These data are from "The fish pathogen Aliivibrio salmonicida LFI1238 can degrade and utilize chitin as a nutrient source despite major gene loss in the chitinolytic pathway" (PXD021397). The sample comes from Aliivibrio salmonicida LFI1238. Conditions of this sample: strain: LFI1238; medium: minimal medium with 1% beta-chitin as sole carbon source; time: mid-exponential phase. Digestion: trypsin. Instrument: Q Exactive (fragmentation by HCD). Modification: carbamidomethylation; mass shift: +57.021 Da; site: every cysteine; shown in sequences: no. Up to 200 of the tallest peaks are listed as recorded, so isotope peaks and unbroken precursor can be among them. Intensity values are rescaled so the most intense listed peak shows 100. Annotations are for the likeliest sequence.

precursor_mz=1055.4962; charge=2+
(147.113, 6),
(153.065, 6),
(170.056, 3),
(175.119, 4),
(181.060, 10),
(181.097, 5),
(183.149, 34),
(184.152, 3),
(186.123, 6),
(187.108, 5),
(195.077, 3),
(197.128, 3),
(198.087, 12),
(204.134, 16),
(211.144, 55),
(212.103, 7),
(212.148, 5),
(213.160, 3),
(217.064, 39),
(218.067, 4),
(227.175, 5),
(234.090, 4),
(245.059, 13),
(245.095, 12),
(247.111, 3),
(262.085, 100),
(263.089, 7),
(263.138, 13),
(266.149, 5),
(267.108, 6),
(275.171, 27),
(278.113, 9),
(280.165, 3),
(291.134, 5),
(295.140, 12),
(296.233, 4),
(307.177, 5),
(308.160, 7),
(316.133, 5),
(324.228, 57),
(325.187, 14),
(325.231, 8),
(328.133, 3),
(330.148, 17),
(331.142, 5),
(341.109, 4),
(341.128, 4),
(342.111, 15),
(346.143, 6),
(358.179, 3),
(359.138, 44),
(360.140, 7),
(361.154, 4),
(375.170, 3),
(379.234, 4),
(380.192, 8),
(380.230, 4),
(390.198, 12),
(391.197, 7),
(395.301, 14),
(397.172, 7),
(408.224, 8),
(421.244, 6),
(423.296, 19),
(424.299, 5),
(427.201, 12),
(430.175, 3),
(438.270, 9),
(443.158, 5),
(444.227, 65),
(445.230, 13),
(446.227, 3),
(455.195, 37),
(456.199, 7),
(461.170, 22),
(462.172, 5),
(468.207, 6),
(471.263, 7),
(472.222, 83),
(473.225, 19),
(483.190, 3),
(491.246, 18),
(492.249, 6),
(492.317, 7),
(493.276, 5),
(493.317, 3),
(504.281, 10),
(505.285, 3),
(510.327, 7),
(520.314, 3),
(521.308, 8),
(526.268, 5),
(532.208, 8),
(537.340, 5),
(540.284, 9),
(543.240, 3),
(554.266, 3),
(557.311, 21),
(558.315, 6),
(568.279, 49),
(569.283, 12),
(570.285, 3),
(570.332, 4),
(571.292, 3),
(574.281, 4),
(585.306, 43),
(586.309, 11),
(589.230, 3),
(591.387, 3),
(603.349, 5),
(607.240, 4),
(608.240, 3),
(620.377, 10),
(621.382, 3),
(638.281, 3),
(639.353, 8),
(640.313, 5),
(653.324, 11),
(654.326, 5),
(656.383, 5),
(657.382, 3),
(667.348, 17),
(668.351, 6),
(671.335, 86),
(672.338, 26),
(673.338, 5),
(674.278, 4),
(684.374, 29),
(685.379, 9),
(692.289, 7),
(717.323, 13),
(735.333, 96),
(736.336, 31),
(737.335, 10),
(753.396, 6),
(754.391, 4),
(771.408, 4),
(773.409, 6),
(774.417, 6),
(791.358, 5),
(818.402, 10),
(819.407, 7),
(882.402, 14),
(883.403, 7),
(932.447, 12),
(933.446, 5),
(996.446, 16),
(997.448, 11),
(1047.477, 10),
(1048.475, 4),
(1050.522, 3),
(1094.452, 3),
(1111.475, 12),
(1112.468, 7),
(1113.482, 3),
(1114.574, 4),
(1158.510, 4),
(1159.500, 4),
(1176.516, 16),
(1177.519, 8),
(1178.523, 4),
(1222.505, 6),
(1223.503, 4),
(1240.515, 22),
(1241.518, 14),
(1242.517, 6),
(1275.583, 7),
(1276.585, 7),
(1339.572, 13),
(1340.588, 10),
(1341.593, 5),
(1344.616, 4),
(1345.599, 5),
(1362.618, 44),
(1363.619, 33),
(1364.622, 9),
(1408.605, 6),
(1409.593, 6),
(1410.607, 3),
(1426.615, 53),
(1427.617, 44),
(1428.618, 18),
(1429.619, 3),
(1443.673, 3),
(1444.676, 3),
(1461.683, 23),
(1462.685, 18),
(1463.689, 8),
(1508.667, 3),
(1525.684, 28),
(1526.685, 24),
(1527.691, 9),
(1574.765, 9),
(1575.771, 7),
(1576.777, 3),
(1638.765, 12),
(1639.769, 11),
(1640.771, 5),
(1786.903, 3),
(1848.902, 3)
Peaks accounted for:
147.113 → y1
204.134 → y2
275.171 → y3
390.198 → y4
491.246 → y5
638.281 → y6
735.333 → y7
882.402 → y8
996.446 → y9
1111.475 → y10
1240.515 → y11
1339.572 → y12
1426.615 → y13
1525.684 → y14
1638.765 → y15
1848.902 → y17
262.085 → b2
359.138 → b3
472.222 → b4
585.306 → b5
684.374 → b6
771.408 → b7
186.123 → y2-H2O
187.108 → y2-NH3
574.281 → y6-CH4SO
671.335 → y7-CH4SO
717.323 → y7-H2O
818.402 → y8-CH4SO
932.447 → y9-CH4SO
1047.477 → y10-CH4SO
1094.452 → y10-NH3
1176.516 → y11-CH4SO
1222.505 → y11-H2O
1275.583 → y12-CH4SO
1362.618 → y13-CH4SO
1408.605 → y13-H2O
1409.593 → y13-NH3
1461.683 → y14-CH4SO
1508.667 → y14-NH3
1574.765 → y15-CH4SO
198.087 → b2-CH4SO
245.059 → b2-NH3
295.140 → b3-CH4SO
341.128 → b3-H2O
342.111 → b3-NH3
408.224 → b4-CH4SO
455.195 → b4-NH3
521.308 → b5-CH4SO
568.279 → b5-NH3
620.377 → b6-CH4SO
667.348 → b6-NH3
753.396 → b7-H2O
234.090 → a2
331.142 → a3
444.227 → a4
557.311 → a5
656.383 → a6
183.149 → int PL-CO
211.144 → int PL
212.103 → int NP
213.160 → int LV
227.175 → int LL
245.095 → int PM(+15.99)
324.228 → int PLL
325.187 → int NPL
328.133 → int PM(+15.99)T-H2O
346.143 → int PM(+15.99)T
423.296 → int PLLV
438.270 → int NPLL
461.170 → int PM(+15.99)TD
510.327 → int PLLVS
532.208 → int PM(+15.99)TDA
589.230 → int PM(+15.99)TDAG
184.152 → int PL-CO isotope
212.148 → int PL isotope
263.089 → b2 isotope
325.231 → int PLL isotope
360.140 → b3 isotope
424.299 → int PLLV isotope
445.230 → a4 isotope
456.199 → b4-NH3 isotope
462.172 → int PM(+15.99)TD isotope
473.225 → b4 isotope
492.249 → y5 isotope
558.315 → a5 isotope
569.283 → b5-NH3 isotope
570.285 → b5-NH3 2nd isotope
586.309 → b5 isotope
621.382 → b6-CH4SO isotope
657.382 → a6 isotope
668.351 → b6-NH3 isotope
672.338 → y7-CH4SO isotope
673.338 → y7-CH4SO 2nd isotope
685.379 → b6 isotope
736.336 → y7 isotope
737.335 → y7 2nd isotope
819.407 → y8-CH4SO isotope
883.403 → y8 isotope
933.446 → y9-CH4SO isotope
997.448 → y9 isotope
1048.475 → y10-CH4SO isotope
1177.519 → y11-CH4SO isotope
1178.523 → y11-CH4SO 2nd isotope
1223.503 → y11-H2O isotope
1241.518 → y11 isotope
1242.517 → y11 2nd isotope
1276.585 → y12-CH4SO isotope
1363.619 → y13-CH4SO isotope
1364.622 → y13-CH4SO 2nd isotope
1410.607 → y13-NH3 isotope
1427.617 → y13 isotope
1428.618 → y13 2nd isotope
1429.619 → y13 3rd isotope
1462.685 → y14-CH4SO isotope
1463.689 → y14-CH4SO 2nd isotope
1526.685 → y14 isotope
1527.691 → y14 2nd isotope
1575.771 → y15-CH4SO isotope
1576.777 → y15-CH4SO 2nd isotope
1639.769 → y15 isotope
1640.771 → y15 2nd isotope
Putative peptide: M(+15.99)NPLLVSVEDNFPM(+15.99)TDAGK
Probability: 98%
Mods: oxidation on M1 and oxidation on M14
Formula: C90H144N22O32S2
Precursor mass error: +0.9 ppm
Intensity explained: 81%
Cleavages seen: 17 of 18
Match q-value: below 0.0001